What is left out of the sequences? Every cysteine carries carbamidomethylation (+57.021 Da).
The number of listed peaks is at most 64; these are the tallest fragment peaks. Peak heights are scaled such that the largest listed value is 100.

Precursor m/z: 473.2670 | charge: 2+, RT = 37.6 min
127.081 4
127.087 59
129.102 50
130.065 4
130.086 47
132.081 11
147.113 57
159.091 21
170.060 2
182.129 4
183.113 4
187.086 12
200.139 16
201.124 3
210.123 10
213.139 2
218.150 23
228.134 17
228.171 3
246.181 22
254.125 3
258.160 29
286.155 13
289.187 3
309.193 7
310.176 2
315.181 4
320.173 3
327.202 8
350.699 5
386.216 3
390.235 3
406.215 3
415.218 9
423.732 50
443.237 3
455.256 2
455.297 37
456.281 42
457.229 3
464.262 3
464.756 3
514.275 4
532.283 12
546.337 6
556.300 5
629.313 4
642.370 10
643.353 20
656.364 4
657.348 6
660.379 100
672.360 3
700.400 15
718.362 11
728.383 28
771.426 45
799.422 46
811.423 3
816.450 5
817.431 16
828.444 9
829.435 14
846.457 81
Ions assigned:
  147.113 y1 +K
  218.150 y2 +A
  289.187 y3 +A
  390.235 y4 +T
  546.337 y5 +R
  660.379 y6 +N
  846.457 y7 +W
  423.732 y7 2+
  286.155 b2 +VW
  556.300 b4 +NR
  657.348 b5 +T
  728.383 b6 +A
  799.422 b7 +A
  129.102 y1-H2O
  130.086 y1-NH3
  200.139 y2-H2O
  201.124 y2-NH3
  642.370 y6-H2O
  643.353 y6-NH3
  828.444 y7-H2O
  829.435 y7-NH3
  415.218 y7-NH3 2+
  320.173 b5-H2O 2+
  258.160 a2
  771.426 a7
  464.262 precursor-H2O 2+
  464.756 precursor-NH3 2+
  443.237 int NRTA
  457.229 int WNR
  159.091 imm(W)
Plausible peptides: {"VWNRTAAK": "99%"}
Mods: none
Calculated mass: 944.5192 Da
Precursor error: +0.3 ppm
Cleavages seen: 7 of 7
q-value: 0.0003
Observed mass: 944.519 Da
Specificity: one end was not made by the enzyme

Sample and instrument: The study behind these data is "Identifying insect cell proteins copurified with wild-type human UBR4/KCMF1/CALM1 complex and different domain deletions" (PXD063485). The biological source of the sample is Trichoplusia ni. Experimental condition: strain: High Five cells; material: purified recombinant human UBR4/KCMF1/CALM1 complex with copurified insect proteins; extract: HisTrap affinity and size-exclusion purification. Digestion: trypsin. Note that the data were acquired on Orbitrap Exploris 480 with HCD fragmentation.